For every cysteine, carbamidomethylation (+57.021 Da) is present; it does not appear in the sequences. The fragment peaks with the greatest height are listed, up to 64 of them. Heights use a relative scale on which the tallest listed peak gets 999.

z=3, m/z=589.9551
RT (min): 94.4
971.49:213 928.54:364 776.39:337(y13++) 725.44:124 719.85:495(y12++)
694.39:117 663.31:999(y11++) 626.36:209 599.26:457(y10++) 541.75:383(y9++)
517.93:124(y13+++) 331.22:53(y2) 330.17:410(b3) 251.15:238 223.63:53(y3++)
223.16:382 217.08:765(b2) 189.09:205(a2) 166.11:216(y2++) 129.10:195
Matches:
1. SELIKDAETYGDDRR (confidence 0.99)
Mods: none; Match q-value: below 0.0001; Measured neutral mass: 1766.843 Da; Residues whose order the peaks leave open: S1-E2, A7-D12

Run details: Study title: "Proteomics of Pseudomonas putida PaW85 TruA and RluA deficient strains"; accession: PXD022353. Biological source: Pseudomonas putida KT2440. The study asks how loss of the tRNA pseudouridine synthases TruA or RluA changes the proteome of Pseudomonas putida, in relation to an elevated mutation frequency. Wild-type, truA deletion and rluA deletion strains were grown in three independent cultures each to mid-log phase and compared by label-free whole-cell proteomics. Sample conditions: strain: PaW85 (KT2440 isogenic); material: whole cells; genotype: wild type; medium: M9 glucose + casamino acids; time: mid-log phase. Protein digestion was performed with trypsin. The mass spectrometer was LTQ Orbitrap XL.